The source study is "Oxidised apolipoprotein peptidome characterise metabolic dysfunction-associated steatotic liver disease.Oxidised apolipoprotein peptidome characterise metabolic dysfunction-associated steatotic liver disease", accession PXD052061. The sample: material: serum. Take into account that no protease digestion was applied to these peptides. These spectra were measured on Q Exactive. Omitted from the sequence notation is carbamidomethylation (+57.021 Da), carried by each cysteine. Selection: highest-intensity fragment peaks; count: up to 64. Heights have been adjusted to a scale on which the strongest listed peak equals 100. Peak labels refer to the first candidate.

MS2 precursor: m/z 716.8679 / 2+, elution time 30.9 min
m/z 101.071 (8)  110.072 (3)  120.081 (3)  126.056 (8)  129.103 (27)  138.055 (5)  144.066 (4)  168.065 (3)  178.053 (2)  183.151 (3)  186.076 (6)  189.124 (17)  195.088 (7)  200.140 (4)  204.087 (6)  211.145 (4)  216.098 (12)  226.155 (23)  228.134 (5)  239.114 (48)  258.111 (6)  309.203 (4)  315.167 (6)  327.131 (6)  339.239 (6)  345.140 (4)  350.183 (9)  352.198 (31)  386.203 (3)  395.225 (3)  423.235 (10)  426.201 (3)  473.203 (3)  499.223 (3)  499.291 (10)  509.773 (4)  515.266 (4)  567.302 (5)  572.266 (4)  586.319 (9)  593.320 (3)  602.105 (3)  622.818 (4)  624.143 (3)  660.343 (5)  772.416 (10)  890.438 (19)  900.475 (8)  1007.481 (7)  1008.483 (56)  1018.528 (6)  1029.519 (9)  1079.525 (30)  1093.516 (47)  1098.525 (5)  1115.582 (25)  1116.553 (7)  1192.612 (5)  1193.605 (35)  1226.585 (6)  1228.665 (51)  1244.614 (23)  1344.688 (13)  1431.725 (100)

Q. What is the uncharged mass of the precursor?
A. Multiplying (m/z − 1.00728) by 2 gives a neutral mass of 1431.721 Da.

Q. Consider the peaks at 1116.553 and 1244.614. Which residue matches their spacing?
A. The gap comes to 128.061. The residue that fits is glutamine (Q), residue mass 128.059.

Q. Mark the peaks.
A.
* 101.071 = immonium Q
* 189.124 = y2
* 200.140 = b2
* 315.167 = b3
* 386.203 = b4
* 499.291 = b5
* 515.266 = b10++
* 586.319 = b6
* 622.818 = b12++
* 772.416 = b8
* 900.475 = b9
* 1029.519 = b10
* 1098.525 = b11-H2O
* 1116.553 = b11
* 1226.585 = b12-H2O
* 1244.614 = b12
* 1344.688 = y13-NH3

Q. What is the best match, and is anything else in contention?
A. {"AKDALSSVQESQVA": "99%"}

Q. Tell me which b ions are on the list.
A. b2, b3, b4, b5, b6, b8, b9, b10, b11 and b12.

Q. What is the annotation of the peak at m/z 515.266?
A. m/z 515.266 is labelled b10++, which refers to the first 10 residues (AKDALSSVQE), charge 2+.